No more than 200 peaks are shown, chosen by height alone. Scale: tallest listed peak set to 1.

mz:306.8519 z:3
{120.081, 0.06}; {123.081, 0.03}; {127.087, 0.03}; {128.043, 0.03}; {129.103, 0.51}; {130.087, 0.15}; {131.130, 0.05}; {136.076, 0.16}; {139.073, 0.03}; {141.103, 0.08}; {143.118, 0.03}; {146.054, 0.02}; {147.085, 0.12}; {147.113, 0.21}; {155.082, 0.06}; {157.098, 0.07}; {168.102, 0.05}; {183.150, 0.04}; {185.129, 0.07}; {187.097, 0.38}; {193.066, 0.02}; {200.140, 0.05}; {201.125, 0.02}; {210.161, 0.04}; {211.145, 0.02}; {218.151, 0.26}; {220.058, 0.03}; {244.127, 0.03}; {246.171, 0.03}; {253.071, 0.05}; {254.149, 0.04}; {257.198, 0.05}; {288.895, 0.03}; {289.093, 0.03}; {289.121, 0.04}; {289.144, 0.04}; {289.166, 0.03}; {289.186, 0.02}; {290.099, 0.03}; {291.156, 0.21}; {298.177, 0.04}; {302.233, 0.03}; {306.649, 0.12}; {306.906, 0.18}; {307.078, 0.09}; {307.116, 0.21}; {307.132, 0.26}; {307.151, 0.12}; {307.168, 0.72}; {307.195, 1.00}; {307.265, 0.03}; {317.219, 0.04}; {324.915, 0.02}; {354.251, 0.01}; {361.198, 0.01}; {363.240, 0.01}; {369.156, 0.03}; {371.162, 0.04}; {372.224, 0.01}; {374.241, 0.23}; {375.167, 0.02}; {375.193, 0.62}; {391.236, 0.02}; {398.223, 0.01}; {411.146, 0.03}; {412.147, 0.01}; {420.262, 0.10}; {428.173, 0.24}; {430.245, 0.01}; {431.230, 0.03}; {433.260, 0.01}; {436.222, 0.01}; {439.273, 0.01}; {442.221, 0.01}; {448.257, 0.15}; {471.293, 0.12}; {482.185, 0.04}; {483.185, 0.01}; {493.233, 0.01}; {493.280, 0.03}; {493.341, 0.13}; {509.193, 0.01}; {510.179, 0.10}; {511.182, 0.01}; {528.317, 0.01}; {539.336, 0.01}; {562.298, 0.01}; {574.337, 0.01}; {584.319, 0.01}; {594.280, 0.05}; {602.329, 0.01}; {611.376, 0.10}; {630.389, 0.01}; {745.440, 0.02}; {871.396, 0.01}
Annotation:
y1-H2O: 129.103
y1-NH3: 130.087
imm. Y: 136.076
y1: 147.113
y2-H2O: 200.140
y2-NH3: 201.125
b2-H2O: 210.161
b2-NH3: 211.145
y2: 218.151
int PGV: 254.149
y3: 317.219
a3: 363.240
y4: 374.241
int YGPG: 375.167
b3: 391.236
a4: 420.262
b4-H2O: 430.245
b4-NH3: 431.230
b4: 448.257
y5: 471.293
y6: 528.317
a6: 574.337
b6-H2O: 584.319
b6: 602.329
What it could be:
* KVYGPGVAK, probability 0.99
Modifications: none
Formula: C43H71N11O11
Calculated monoisotopic mass: 917.5335 Da
Precursor error: +0.5 ppm
Cleavages seen: 6 of 8
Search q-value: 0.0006
Precursor neutral mass: 917.534 Da
Order taken from the database: K1-Y3

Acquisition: Material from Homo sapiens was analysed. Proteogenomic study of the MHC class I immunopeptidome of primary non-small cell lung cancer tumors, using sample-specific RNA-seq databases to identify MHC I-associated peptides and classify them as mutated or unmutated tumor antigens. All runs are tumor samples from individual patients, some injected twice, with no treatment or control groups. Recorded for this sample: material: lung tumor tissue; clinical group: non-small cell lung carcinoma; extract: MHC class I immunoprecipitation (W6/32), eluted peptides. Take into account that no protease digestion was applied to these peptides. Data acquired on orbitrap.